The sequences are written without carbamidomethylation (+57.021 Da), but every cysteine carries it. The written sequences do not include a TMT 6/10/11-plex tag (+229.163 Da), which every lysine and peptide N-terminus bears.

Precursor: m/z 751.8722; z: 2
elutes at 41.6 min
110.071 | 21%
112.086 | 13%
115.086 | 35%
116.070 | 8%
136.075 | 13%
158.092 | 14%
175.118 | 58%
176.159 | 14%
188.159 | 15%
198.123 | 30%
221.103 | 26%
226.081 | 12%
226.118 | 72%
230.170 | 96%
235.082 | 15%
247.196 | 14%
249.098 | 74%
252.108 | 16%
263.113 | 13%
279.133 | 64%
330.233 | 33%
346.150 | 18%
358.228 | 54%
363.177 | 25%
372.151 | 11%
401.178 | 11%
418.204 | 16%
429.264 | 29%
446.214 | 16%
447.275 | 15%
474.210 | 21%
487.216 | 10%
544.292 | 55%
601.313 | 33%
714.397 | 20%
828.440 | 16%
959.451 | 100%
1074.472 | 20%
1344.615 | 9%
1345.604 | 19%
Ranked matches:
1) AQN[Deamidated]GRTPEDER (0.45)
Fragment ions:
110.071 | 21% [n/a]
112.086 | 13% [Imm-R-17]
115.086 | 35% [n/a]
116.070 | 8% [n/a]
136.075 | 13% [n/a]
158.092 | 14% [y1-17]
175.118 | 58% [y1]
176.159 | 14% [n/a]
188.159 | 15% [n/a]
198.123 | 30% [n/a]
221.103 | 26% [n/a]
226.081 | 12% [n/a]
226.118 | 72% [n/a]
230.170 | 96% [cleaved tag]
235.082 | 15% [n/a]
247.196 | 14% [n/a]
249.098 | 74% [n/a]
252.108 | 16% [n/a]
263.113 | 13% [n/a]
279.133 | 64% [n/a]
330.233 | 33% [n/a]
346.150 | 18% [n/a]
358.228 | 54% [n/a]
363.177 | 25% [n/a]
372.151 | 11% [n/a]
401.178 | 11% [y3-18]
418.204 | 16% [n/a]
429.264 | 29% [b2]
446.214 | 16% [n/a]
447.275 | 15% [n/a]
474.210 | 21% [n/a]
487.216 | 10% [n/a]
544.292 | 55% [b3]
601.313 | 33% [b4]
714.397 | 20% [n/a]
828.440 | 16% [n/a]
959.451 | 100% [y8]
1074.472 | 20% [y9]
1344.615 | 9% [n/a]
1345.604 | 19% [n/a]

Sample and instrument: The sample derives from Homo sapiens. Sample details: strain: KKU-213; material: biliary tract cancer cells; extract: whole proteome. Proteolysis was carried out with trypsin. Analysis was carried out on Q Exactive.